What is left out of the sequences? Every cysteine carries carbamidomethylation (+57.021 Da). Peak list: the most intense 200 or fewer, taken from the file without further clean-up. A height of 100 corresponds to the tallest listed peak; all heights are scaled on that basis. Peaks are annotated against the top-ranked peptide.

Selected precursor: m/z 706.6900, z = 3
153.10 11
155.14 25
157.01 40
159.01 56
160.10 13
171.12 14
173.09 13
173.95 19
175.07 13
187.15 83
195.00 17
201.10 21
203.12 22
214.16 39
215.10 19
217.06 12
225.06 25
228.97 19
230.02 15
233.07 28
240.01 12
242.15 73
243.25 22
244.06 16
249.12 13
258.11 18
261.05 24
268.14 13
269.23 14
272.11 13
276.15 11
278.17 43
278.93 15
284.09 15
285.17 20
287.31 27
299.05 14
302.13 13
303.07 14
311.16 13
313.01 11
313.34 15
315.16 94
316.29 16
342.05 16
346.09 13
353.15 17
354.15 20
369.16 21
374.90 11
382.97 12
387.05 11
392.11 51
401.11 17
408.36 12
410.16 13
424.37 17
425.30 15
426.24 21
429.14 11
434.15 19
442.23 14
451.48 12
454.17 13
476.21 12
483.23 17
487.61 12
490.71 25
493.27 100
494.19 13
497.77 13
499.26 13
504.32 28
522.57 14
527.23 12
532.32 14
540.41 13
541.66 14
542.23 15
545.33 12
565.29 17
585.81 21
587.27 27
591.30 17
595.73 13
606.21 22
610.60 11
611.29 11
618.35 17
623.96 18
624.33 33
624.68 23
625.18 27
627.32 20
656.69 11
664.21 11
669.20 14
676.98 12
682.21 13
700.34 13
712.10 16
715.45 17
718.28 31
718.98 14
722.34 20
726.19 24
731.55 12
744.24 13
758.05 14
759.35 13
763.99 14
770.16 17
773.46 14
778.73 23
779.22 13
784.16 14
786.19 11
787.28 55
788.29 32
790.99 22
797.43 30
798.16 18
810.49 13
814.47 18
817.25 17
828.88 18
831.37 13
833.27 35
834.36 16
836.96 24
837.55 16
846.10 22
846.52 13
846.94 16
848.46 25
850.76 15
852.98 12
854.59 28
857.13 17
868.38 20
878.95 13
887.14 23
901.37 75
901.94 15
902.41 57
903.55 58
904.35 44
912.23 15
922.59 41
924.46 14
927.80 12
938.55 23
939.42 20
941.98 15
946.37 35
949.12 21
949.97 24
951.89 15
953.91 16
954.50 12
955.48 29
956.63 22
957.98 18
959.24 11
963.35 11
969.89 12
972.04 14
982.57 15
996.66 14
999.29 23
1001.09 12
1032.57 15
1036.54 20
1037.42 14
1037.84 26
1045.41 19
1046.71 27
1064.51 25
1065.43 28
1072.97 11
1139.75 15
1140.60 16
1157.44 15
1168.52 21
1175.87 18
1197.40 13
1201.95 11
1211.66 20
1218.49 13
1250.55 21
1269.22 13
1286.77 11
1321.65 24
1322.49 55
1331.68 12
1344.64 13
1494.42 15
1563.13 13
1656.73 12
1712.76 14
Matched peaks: 392.11 = y4, 493.27 = y5 +T, 624.33 = y6 +M, 787.28 = y7 +Y, 901.37 = y8 +N, 1064.51 = y9 +Y, 1321.65 = y12 +GTV, 846.10 = y15 2+ +QLK, 187.15 = b2 +GE, 315.16 = b3 +Q, 797.43 = b7, 955.48 = b9 +GT, 1331.68 = b12 +VYN, 476.21 = y5-NH3, 410.16 = b4-H2O, 159.01 = a2, 494.19 = y5 isotope, 788.29 = y7 isotope, 956.63 = b9 isotope
Ranked matches:
1. GEQIQLKGTVYNYMTSGTK - firm
Formula: C92H148N24O31S | Monoisotopic mass: 2117.0463 Da | Explained intensity: 19% | Source protein: Complement C5 (C5, P06684) | Order not shown by the fragments: G1-E2, Q5-K7, G8-T9, S16-K19

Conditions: This one is from Mus musculus. Enzymatic digestion was performed using trypsin. MS2 resolution: low (0.5 m/z tolerance).